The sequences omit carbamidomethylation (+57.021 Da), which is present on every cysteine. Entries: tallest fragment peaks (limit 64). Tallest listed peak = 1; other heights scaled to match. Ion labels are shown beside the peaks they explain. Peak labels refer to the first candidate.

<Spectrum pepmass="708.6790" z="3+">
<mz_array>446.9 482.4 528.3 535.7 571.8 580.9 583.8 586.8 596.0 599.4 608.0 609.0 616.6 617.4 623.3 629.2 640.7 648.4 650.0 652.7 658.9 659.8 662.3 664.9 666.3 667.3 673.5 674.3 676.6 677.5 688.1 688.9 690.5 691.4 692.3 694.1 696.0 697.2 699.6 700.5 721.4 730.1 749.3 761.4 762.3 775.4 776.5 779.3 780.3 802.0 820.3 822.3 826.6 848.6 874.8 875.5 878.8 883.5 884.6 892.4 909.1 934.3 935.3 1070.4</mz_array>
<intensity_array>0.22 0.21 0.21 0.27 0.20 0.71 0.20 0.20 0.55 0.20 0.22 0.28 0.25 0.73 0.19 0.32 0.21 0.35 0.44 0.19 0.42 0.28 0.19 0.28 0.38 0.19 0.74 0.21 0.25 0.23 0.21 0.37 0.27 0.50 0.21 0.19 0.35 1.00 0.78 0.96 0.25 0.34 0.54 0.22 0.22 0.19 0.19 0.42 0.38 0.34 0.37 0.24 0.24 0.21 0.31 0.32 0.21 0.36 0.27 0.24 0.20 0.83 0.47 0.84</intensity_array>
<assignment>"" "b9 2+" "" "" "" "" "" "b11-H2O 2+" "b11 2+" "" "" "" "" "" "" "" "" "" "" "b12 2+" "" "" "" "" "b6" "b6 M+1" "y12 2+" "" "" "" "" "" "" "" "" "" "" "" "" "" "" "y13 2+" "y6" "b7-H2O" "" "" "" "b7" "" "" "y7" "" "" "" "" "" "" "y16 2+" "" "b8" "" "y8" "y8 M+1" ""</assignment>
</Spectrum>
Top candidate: ENDPPIILANINADEESNR (90%)
Modified residues: none
Chemical formula: C88H142N26O35
Error: +1.0 ppm
Bonds covered: 8 of 18
Source protein: Protein disulfide-isomerase (KP509_01G011100, A0A8T2VI33)
Species: Ceratopteris richardii
Measured neutral mass: 2123.015 Da
Residues whose order the peaks leave open: E1-D3, P4-I6, N10-I11, D14-R19

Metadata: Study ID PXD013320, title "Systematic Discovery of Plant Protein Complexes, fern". The sample was prepared from Ceratopteris richardii. Conditions of this sample: run type: fraction series; material: frond extract; extract: native extract, size exclusion chromatography. Protease used: trypsin. For these measurements the instrument was Orbitrap Fusion. Expect fragment mass errors of up to 0.5 m/z.